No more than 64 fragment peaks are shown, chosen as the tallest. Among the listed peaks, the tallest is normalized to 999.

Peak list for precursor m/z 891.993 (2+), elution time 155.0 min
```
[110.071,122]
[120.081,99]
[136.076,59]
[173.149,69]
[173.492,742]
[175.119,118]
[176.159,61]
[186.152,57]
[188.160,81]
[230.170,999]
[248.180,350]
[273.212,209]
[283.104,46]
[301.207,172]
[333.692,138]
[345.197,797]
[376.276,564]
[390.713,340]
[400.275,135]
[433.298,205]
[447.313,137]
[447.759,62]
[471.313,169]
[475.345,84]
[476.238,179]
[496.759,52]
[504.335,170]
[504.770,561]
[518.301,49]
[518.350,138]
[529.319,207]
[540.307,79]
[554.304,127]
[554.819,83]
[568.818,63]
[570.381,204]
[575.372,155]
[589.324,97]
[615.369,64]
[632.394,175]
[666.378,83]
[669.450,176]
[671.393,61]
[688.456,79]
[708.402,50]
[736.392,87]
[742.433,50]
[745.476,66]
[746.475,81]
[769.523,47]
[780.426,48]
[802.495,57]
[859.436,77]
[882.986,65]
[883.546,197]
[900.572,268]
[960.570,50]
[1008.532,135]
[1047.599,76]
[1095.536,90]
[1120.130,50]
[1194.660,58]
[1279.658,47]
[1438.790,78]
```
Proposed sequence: [+229.1629]-N[+0.9840]MLFSGTNIAAGK[+229.1629]
Estimated probability: 99%
Formula: C73[13C]8H133N17[15N]2O23S | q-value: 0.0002 | Observed mass: 1781.971 Da
Peaks accounted for: 120.08: F immonium, 230.17: whole tag, 345.20: b1, 376.28: y1, 433.30: y2, 476.24: b2, 504.34: y3, 575.37: y4, 589.32: b3, 688.46: y5, 736.39: b4, 802.50: y6, 882.99: prec-H2O^2, 960.57: y8, 1047.60: y9, 1095.54: b8, 1194.66: y10, 1279.66: b10, 1438.79: y12

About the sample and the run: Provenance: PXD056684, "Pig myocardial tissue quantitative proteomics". The sample derives from Sus scrofa domesticus. Sample details: strain: Large White; material: myocardial tissue. The protease used was trypsin. The measurements used Orbitrap Fusion as the mass spectrometer and HCD for fragmentation.